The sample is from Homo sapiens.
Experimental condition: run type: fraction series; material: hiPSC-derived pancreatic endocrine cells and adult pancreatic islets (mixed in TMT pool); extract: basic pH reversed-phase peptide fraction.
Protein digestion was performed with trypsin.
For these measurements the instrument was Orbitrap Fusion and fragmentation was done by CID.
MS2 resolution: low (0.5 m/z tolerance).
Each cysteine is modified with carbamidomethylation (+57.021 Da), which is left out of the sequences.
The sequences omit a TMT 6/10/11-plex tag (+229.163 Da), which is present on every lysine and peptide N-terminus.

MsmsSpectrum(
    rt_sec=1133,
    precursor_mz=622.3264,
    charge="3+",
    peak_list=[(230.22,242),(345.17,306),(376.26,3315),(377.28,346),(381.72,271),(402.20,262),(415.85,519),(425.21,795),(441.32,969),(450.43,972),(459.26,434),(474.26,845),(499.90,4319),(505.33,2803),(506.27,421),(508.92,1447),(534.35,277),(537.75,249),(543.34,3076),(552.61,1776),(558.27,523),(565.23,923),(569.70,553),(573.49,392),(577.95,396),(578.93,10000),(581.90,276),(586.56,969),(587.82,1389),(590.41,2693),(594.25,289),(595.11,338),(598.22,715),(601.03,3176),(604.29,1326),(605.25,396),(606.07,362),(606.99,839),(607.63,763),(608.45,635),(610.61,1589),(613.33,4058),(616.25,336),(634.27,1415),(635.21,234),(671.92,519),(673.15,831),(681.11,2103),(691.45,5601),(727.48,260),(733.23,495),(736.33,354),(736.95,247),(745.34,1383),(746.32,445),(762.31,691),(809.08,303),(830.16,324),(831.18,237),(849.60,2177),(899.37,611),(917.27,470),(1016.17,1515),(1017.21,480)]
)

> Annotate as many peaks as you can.
mz,ion
376.26,y1
377.28,y1 M+1
415.85,b7^2+
450.43,b8-H2O^2+
459.26,b8^2+
499.90,b9-H2O^2+
505.33,y2
506.27,y2 M+1
508.92,b9^2+
543.34,b10-H2O^2+
552.61,b10^2+
578.93,b11-H2O^2+
587.82,b11^2+
634.27,y3
635.21,y3 M+1
681.11,b13^2+
691.45,y4
762.31,y5
849.60,y6

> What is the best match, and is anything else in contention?
- GAAGENTSVSAGEEK, confident

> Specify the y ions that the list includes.
y1, y2, y3, y4, y5 and y6.

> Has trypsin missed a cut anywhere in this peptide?
Missed cleavages: none.

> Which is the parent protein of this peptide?
Testis-specific Y-encoded-like protein 5 (TSPYL5, Q86VY4), residues 171 to 185.